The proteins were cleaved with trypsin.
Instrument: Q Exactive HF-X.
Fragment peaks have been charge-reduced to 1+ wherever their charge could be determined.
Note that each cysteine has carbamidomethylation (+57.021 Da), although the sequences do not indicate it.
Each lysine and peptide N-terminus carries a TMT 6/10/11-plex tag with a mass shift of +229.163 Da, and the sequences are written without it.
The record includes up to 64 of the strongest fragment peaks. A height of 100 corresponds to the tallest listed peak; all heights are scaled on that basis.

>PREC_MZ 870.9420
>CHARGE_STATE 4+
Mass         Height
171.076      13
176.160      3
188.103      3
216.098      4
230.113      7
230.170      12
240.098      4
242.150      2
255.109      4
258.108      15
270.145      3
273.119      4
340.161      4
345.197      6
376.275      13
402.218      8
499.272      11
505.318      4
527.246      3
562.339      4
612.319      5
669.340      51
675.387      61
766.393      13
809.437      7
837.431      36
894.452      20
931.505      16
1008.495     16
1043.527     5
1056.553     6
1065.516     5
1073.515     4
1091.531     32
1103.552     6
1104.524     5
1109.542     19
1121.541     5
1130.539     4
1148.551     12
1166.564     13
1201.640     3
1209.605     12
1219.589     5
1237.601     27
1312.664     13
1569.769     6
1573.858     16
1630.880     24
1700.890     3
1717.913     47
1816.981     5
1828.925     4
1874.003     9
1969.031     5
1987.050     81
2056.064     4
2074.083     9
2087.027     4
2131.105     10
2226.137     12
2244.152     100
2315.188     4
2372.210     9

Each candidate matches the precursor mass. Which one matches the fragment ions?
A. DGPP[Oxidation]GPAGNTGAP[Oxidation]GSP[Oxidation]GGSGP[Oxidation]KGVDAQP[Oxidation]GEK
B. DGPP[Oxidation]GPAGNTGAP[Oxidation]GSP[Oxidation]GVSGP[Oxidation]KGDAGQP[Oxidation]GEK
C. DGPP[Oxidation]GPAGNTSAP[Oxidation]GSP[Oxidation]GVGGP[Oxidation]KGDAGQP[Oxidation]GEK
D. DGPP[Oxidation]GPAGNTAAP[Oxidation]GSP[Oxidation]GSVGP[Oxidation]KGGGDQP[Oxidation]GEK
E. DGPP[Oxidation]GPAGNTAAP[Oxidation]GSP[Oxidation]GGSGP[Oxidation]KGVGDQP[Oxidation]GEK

Chosen: B (DGPP[Oxidation]GPAGNTGAP[Oxidation]GSP[Oxidation]GVSGP[Oxidation]KGDAGQP[Oxidation]GEK). Matching the b and y ions to the spectrum gives 24 for A, 29 for B, 19 for C, 15 for D and 15 for E.

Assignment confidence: 90%
Assigned peaks:
376.275  y1
505.318  y2
562.339  y3
675.387  y4
931.505  y7
1103.552  y9
1573.858  y11
1630.880  y12
1717.913  y13
1816.981  y14
1874.003  y15
1987.050  y16
2074.083  y17
2131.105  y18
2244.152  y19
2315.188  y20
2372.210  y21
345.197  b1
402.218  b2
499.272  b3
612.319  b4
669.340  b5
766.393  b6
837.431  b7
894.452  b8
1008.495  b9
1109.542  b10
1166.564  b11
1237.601  b12
1700.890  y13-NH3
1969.031  y16-H2O
2056.064  y17-H2O
2226.137  y19-H2O
1091.531  b10-H2O
1148.551  b11-H2O
1219.589  b12-H2O
1209.605  b23-NH3(2+)
809.437  a7
171.076  P[Oxidation]G internal
188.103  NT-CO internal
216.098  NT internal
230.113  TGA internal
240.098  P[Oxidation]GS-H2O internal
255.109  GNT-H2O internal
258.108  P[Oxidation]GS internal
270.145  P[Oxidation]GV internal
273.119  GNT internal
340.161  PAGN internal
527.246  P[Oxidation]GSP[Oxidation]GV internal
230.170  whole tag